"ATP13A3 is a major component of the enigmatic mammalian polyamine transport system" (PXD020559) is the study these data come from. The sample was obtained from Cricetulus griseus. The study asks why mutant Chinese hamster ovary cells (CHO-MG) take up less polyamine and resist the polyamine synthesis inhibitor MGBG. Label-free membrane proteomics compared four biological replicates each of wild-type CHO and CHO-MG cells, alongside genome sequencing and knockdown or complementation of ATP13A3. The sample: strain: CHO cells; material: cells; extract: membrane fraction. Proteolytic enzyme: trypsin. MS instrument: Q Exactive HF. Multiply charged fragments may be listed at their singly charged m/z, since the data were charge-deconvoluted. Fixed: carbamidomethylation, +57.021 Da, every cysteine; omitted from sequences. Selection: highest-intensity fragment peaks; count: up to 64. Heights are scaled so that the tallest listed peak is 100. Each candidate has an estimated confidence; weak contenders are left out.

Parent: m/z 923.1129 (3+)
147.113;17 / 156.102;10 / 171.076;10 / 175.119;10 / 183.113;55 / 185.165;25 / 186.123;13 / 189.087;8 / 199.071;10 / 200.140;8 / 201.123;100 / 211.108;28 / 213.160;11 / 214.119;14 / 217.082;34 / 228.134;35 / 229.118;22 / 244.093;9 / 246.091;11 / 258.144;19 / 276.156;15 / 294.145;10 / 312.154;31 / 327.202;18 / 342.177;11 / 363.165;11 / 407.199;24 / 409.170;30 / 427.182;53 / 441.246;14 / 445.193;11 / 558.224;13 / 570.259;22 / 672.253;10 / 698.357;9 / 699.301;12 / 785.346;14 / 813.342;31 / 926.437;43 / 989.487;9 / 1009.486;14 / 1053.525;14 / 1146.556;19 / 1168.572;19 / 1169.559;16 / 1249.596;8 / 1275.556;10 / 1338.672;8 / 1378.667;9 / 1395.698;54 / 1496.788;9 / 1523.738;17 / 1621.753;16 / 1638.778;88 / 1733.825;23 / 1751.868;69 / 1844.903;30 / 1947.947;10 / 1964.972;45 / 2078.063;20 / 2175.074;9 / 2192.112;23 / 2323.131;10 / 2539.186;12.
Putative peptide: EVTDMNLNVINEGGINKLNEYMEK
Confidence: very strong
Chemical formula: C117H191N31O42S2; Calculated monoisotopic mass: 2766.3204 Da; Error: -1.3 ppm; Explained intensity: 77%; Backbone bonds with an ion: 17 of 23; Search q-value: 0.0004; Protein: Niban apoptosis regulator 2 (Niban2, A0A8C2M9G1); Residues: 368-391; Organism: Cricetulus griseus; Measured neutral mass: 2766.317 Da
Labelled peaks:
147.113;17 (y1+) / 156.102;10 (?) / 171.076;10 (?) / 175.119;10 (?) / 183.113;55 (?) / 185.165;25 (VI-CO internal) / 186.123;13 (NV-CO internal) / 189.087;8 (TD-CO internal) / 199.071;10 (TD-H2O internal) / 200.140;8 (NL-CO internal) / 201.123;100 (a2+) / 211.108;28 (b2-H2O+) / 213.160;11 (VI internal) / 214.119;14 (NV internal) / 217.082;34 (TD internal) / 228.134;35 (NL internal) / 229.118;22 (b2+) / 244.093;9 (NE internal) / 246.091;11 (MN internal) / 258.144;19 (y2-H2O+) / 276.156;15 (y2+) / 294.145;10 (?) / 312.154;31 (b3-H2O+) / 327.202;18 (LNV internal) / 342.177;11 (NLN internal) / 363.165;11 (?) / 407.199;24 (y3+) / 409.170;30 (?) / 427.182;53 (b4-H2O+) / 441.246;14 (NLNV internal) / 445.193;11 (b4+) / 558.224;13 (b5-H2O+) / 570.259;22 (y4+) / 672.253;10 (?) / 698.357;9 (y12++) / 699.301;12 (y5+) / 785.346;14 (b7-H2O+) / 813.342;31 (y6+) / 926.437;43 (y7+) / 989.487;9 (?) / 1009.486;14 (?) / 1053.525;14 (?) / 1146.556;19 (?) / 1168.572;19 (y9+) / 1169.559;16 (?) / 1249.596;8 (?) / 1275.556;10 (?) / 1338.672;8 (y11+) / 1378.667;9 (y12-NH3+) / 1395.698;54 (y12+) / 1496.788;9 (?) / 1523.738;17 (?) / 1621.753;16 (y14-NH3+) / 1638.778;88 (y14+) / 1733.825;23 (?) / 1751.868;69 (y15+) / 1844.903;30 (?) / 1947.947;10 (y17-NH3+) / 1964.972;45 (y17+) / 2078.063;20 (y18+) / 2175.074;9 (y19-NH3+) / 2192.112;23 (y19+) / 2323.131;10 (y20+) / 2539.186;12 (y22+).